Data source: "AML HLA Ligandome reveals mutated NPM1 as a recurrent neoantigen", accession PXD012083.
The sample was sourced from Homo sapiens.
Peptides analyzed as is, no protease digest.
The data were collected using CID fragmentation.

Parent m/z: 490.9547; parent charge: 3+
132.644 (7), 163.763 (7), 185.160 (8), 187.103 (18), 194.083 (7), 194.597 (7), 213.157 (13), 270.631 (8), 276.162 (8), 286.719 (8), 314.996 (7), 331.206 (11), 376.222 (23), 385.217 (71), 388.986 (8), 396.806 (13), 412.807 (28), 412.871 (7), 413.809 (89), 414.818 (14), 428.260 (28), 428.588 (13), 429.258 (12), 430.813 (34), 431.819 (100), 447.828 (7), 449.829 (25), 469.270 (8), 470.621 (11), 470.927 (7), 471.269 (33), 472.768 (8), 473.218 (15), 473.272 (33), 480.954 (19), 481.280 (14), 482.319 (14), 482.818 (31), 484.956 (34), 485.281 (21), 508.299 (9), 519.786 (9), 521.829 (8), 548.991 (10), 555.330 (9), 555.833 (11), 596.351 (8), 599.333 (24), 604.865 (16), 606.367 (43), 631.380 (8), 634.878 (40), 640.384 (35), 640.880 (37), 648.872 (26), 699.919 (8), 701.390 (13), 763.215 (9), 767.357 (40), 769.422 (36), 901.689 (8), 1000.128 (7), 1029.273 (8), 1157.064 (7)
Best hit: SSAVRLRSSVPGVR - 99%
PTMs: none
Error: -0.3 ppm
Matched intensity: 20%
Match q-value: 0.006
Protein match: Vimentin (VIM, P08670)
Organism: Homo sapiens
Precursor neutral mass: 1469.842 Da
Order taken from the database: S1-R7
Assignments:
132.644 7 unknown
163.763 7 unknown
185.160 8 unknown
187.103 18 unknown
194.083 7 unknown
194.597 7 unknown
213.157 13 unknown
270.631 8 unknown
276.162 8 unknown
286.719 8 unknown
314.996 7 unknown
331.206 11 y3
376.222 23 unknown
385.217 71 unknown
388.986 8 unknown
396.806 13 unknown
412.807 28 unknown
412.871 7 unknown
413.809 89 unknown
414.818 14 unknown
428.260 28 y4
428.588 13 unknown
429.258 12 b8^2
430.813 34 unknown
431.819 100 unknown
447.828 7 unknown
449.829 25 unknown
469.270 8 unknown
470.621 11 unknown
470.927 7 unknown
471.269 33 unknown
472.768 8 b9^2
473.218 15 unknown
473.272 33 unknown
480.954 19 unknown
481.280 14 unknown
482.319 14 unknown
482.818 31 unknown
484.956 34 parent-18^3
485.281 21 parent-17^3
508.299 9 unknown
519.786 9 unknown
521.829 8 unknown
548.991 10 unknown
555.330 9 y10-17^2
555.833 11 y10-17^2+i
596.351 8 b6-18
599.333 24 b12^2
604.865 16 y11-17^2
606.367 43 unknown
631.380 8 unknown
634.878 40 unknown
640.384 35 y12-17^2
640.880 37 unknown
648.872 26 b13^2
699.919 8 unknown
701.390 13 y7
763.215 9 unknown
767.357 40 unknown
769.422 36 unknown
901.689 8 unknown
1000.128 7 unknown
1029.273 8 unknown
1157.064 7 unknown